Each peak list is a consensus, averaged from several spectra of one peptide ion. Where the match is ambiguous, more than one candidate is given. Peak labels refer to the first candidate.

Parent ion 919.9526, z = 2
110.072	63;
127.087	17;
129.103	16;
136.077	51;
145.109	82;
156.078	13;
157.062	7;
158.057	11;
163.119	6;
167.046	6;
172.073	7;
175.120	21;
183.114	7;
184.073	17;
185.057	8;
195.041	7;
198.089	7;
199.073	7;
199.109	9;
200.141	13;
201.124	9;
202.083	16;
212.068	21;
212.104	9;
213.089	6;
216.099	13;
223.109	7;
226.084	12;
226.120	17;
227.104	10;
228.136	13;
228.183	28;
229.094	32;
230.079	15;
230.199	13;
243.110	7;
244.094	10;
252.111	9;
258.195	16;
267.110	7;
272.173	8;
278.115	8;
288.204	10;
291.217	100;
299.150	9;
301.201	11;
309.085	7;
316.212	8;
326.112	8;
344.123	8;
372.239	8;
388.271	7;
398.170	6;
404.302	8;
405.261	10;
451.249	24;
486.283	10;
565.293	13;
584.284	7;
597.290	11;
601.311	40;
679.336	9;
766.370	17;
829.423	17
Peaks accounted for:
291.217	y1
451.249	y2
565.293	y3
679.336	y4
766.370	y5
258.195	b1
372.239	b2
486.283	b3
601.311	b4
829.423	b6
584.284	b4-NH3
230.199	a1
344.123	internal NND
145.109	whole tag
Proposed sequence: [iTRAQ4plex]-LNNDIDMLSNNC[Carbamidomethyl]K[iTRAQ4plex]
Chance of being right: 99%
Molecular formula: C69[13C]6H127N21[15N]2O26S2 | Calculated mass: 1837.8906 Da

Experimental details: This sample is of Plasmodium falciparum origin. The fragments were produced by HCD.